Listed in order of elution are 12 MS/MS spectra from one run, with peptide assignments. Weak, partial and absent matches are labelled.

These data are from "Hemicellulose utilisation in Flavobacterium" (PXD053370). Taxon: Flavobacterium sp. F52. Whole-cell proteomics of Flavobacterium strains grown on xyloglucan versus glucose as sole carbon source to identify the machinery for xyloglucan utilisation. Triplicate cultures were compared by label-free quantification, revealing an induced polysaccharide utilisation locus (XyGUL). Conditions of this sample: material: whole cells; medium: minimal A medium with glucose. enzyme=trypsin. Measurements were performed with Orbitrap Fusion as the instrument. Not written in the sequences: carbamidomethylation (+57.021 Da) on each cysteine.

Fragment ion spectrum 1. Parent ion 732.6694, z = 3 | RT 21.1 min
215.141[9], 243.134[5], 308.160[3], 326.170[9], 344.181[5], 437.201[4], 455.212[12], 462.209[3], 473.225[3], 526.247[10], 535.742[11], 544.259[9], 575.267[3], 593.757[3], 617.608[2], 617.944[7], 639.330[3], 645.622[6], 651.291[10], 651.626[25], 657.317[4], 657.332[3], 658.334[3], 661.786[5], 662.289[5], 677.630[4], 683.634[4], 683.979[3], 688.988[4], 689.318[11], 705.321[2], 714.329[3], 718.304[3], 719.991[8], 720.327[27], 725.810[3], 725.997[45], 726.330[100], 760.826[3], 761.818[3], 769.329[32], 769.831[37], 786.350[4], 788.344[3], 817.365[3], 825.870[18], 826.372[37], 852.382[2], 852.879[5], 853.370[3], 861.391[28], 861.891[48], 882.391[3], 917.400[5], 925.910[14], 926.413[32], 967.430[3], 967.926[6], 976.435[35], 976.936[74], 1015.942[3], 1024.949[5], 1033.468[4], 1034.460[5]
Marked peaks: no ion series assigned
Interpretation: unidentified

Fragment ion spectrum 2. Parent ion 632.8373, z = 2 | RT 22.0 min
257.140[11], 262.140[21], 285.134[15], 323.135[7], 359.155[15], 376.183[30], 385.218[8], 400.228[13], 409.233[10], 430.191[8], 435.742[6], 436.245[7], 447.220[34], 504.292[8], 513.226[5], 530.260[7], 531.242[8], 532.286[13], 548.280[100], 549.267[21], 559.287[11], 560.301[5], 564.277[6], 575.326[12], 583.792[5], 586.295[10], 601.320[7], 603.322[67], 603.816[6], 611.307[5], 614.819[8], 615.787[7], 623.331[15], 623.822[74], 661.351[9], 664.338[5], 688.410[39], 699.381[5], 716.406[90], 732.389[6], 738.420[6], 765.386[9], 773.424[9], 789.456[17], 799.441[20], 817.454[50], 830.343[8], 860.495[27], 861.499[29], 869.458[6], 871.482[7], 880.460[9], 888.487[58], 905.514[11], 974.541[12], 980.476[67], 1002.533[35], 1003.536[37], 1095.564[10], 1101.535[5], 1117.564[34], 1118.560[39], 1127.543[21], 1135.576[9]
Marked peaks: no ion series assigned
Interpretation: no reliable match
A peptide near this m/z would explain some peaks: RVEFAITANDK, 2+, precursor 632.34. Ions: y2 262.14, y3 376.18, b3 385.22, y4 447.22, b4 532.29, b5 603.32, y6 661.35, b6 716.41, y7 732.39, b7 817.45, b9 1002.53, b10 1117.56

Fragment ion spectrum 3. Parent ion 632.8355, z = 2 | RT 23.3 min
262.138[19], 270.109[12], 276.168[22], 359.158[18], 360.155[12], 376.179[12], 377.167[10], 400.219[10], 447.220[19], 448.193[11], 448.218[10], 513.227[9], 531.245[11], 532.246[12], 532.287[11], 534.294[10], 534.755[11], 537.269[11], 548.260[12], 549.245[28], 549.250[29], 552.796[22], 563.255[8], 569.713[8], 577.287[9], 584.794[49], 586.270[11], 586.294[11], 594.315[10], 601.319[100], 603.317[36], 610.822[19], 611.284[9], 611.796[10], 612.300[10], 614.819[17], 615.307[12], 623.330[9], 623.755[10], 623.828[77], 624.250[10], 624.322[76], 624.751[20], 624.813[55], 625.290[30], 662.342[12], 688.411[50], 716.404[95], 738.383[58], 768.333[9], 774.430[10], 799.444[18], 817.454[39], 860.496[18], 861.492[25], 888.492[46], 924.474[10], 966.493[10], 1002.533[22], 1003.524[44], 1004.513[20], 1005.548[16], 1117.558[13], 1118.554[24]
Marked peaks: no ion series assigned
Interpretation: no peptide assigned
A peptide near this m/z would explain some peaks: RVEFAITANDK, 2+, precursor 632.34. Ions: y2 262.14, y4 447.22, b4 532.29, b7 817.45, b8 888.49, b9 1002.53, b10 1117.56

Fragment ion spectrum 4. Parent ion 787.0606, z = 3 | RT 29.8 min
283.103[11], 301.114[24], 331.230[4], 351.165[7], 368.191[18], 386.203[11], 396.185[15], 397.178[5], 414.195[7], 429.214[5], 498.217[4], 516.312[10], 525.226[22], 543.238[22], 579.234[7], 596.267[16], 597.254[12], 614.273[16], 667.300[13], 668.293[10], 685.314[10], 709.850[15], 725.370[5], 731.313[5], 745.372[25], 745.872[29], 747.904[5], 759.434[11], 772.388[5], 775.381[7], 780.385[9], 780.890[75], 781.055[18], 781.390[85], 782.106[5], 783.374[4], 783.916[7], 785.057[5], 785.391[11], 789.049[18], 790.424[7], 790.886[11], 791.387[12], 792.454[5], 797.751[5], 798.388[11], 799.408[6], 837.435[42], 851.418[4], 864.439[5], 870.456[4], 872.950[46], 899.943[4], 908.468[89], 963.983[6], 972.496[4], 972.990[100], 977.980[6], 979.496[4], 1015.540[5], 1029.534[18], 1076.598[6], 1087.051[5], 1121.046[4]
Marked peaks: no ion series assigned
Interpretation: no peptide assigned
A peptide near this m/z would explain some peaks: EGNIEAAIAACDKQQGSVANAIK, 3+, precursor 786.73. Ions: b3 301.11, b4 414.20, y5 516.31, b5 543.24, b7 685.31, y8 759.43

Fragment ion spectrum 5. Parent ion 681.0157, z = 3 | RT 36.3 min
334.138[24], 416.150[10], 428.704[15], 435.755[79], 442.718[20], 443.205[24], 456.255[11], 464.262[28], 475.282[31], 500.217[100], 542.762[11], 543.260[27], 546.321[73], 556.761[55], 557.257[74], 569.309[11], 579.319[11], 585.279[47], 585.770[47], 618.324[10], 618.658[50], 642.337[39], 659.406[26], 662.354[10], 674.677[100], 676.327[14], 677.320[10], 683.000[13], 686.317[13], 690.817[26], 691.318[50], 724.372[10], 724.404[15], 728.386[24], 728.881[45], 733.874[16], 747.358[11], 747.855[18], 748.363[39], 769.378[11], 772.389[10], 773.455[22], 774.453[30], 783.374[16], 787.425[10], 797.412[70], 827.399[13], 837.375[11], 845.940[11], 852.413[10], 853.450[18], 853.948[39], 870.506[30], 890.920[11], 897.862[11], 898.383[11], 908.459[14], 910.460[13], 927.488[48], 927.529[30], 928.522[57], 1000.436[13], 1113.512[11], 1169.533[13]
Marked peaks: {"475.28": "y4", "546.32": "y5 +A", "334.14": "b3 +EGF", "845.94": "y16-17^2+"}
Interpretation: EGFTIAMEGLDAIFAEKAK
Probability correct: 0.50
Lower-ranked matches: none
Probably co-isolated: DAFLHYHDLGPNLASQLK, 3+, precursor 680.35. Ions: y6 659.41, y7 773.46, y8 870.51, y9 927.53, b10 1169.53

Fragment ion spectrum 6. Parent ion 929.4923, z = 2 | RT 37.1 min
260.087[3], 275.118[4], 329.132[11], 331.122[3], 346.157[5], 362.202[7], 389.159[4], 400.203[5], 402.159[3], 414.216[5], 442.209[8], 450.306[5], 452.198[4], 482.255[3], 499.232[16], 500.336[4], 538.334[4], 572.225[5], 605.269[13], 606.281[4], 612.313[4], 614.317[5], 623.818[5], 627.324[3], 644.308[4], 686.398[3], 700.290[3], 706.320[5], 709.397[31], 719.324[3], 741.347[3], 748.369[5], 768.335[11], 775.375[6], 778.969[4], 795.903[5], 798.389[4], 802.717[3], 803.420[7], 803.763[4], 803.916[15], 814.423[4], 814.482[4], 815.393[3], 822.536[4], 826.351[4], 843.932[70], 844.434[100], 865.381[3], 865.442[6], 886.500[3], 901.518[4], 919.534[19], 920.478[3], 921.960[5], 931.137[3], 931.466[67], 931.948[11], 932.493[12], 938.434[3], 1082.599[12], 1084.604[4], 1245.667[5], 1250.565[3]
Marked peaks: no ion series assigned
Interpretation: no reliable match
A peptide near this m/z would explain some peaks: GIPCAIYYPIPLHSQK, 2+, precursor 928.99. Ions: y3 362.20, b5 499.23, y6 709.40, y8 919.53, y9 1082.60, y10 1245.67

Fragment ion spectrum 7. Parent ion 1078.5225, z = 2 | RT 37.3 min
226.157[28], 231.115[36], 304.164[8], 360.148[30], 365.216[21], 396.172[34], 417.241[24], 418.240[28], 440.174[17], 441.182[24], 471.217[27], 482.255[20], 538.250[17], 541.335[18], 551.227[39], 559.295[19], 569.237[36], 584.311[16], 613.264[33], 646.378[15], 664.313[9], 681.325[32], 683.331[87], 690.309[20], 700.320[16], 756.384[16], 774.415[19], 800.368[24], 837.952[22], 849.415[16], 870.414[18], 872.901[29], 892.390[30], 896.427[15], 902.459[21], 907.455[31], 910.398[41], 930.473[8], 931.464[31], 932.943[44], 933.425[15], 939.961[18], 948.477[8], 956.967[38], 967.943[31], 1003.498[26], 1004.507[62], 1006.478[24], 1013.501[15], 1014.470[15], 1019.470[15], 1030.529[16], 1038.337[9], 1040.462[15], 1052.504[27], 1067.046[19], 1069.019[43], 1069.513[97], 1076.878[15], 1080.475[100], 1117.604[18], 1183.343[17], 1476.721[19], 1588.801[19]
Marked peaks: no ion series assigned
Interpretation: unidentified

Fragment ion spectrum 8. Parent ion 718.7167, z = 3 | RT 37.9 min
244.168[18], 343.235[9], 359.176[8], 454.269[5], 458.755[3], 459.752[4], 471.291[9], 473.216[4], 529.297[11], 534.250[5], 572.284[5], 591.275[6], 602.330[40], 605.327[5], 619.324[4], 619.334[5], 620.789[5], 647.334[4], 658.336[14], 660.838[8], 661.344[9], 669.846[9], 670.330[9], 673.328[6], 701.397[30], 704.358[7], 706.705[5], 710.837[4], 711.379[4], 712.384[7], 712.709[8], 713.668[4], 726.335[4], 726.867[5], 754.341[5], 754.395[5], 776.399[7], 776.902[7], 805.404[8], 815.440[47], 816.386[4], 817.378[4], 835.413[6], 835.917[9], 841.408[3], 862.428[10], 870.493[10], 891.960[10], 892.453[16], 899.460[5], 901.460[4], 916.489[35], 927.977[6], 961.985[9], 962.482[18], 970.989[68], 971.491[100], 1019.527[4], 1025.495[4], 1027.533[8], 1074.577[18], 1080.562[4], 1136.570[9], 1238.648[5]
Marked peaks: no ion series assigned
Interpretation: no reliable match
A peptide near this m/z would explain some peaks: VISALKEEFGYTNVMQVPK, 3+, precursor 718.38. Ions: y3 343.24, y4 471.29, y5 602.33, y6 701.40, y7 815.44, b8 870.49, y8 916.49, b10 1074.58, y10 1136.57

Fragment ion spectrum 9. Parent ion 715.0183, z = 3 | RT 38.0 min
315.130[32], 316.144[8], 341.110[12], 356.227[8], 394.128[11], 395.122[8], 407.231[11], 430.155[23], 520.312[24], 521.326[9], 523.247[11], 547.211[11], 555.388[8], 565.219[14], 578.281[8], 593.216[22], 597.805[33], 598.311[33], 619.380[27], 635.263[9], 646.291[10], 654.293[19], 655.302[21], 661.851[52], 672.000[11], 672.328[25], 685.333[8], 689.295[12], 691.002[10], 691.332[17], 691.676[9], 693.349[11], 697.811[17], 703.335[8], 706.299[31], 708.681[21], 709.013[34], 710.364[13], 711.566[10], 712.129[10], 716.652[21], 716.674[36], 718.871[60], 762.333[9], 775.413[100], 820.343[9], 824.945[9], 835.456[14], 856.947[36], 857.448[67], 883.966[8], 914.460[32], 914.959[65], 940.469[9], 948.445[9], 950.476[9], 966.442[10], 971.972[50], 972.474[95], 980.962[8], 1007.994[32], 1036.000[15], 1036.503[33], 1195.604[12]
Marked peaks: no ion series assigned
Interpretation: not identified
A peptide near this m/z would explain some peaks: AGADDYLNKPFDSEVLLM[Oxidation]K, 3+, precursor 714.68. Ions: b4 315.13, y3 407.23, b5 430.16, b6 593.22, y5 619.38, b7 706.30, b8 820.34, y7 835.46, b9 948.45

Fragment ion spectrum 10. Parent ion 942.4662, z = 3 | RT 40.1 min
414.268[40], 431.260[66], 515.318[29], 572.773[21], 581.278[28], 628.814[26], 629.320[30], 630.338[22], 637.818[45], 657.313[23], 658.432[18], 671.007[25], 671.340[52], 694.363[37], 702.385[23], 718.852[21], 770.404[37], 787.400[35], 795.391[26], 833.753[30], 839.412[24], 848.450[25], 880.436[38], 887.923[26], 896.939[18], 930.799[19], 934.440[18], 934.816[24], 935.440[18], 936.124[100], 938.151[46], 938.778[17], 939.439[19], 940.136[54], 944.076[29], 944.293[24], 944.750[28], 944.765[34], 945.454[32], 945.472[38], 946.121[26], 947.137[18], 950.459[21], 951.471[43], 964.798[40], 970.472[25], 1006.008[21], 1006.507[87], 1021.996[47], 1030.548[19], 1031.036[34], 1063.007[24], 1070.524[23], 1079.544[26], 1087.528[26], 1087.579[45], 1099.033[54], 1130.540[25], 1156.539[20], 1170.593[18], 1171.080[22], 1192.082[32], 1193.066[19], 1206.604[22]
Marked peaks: no ion series assigned
Interpretation: no confident match

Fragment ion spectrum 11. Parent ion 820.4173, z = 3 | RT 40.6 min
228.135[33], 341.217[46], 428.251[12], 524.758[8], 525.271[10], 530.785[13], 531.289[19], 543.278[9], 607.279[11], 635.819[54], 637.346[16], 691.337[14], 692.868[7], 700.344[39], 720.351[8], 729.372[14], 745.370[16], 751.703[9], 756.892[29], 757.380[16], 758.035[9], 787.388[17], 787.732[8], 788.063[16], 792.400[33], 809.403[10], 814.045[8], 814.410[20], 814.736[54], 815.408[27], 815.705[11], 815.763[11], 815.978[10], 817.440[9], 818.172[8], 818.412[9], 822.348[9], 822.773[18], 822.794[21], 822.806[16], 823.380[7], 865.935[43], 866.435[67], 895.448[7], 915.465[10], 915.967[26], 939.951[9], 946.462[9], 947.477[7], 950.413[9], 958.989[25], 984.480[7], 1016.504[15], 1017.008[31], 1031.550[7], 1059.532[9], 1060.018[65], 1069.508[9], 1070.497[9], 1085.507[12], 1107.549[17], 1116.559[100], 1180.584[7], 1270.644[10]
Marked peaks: no ion series assigned
Interpretation: not identified

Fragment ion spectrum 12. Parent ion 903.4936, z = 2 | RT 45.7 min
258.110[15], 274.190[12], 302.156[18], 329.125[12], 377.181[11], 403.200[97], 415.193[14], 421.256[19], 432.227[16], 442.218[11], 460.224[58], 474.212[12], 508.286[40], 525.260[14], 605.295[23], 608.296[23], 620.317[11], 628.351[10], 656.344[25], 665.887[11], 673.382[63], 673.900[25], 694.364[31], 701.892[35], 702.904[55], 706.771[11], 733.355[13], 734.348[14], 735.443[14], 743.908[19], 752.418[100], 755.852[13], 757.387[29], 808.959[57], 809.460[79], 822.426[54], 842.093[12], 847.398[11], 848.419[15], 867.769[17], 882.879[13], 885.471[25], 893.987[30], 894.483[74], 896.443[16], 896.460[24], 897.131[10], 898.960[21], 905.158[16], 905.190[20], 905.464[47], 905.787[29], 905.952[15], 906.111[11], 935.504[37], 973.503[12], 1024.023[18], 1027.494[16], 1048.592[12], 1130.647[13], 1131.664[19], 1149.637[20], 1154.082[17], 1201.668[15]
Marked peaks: {"274.19": "y2 +VR", "421.26": "y3 +F", "508.29": "y4 +S", "694.36": "y5 +W", "822.43": "y6 +Q", "935.50": "y7 +L", "1048.59": "y8 +I", "1149.64": "y9 +T", "673.38": "y11^2+ +PV", "701.89": "y12^2+ +G", "752.42": "y13^2+ +T", "808.96": "y14^2+ +L", "302.16": "b3 +GML", "403.20": "b4 +T", "460.22": "b5 +G", "656.34": "b7 +PV", "757.39": "b8 +T", "743.91": "y13-17^2+", "442.22": "b5-18", "432.23": "a5", "628.35": "a7", "893.99": "prec-18^2+", "894.48": "prec-17^2+", "809.46": "y14^2+ isotope"}
Interpretation: GMLTGPVTILQWSFVR picked at isotope +1
Probability correct: 0.90
Lower-ranked matches: none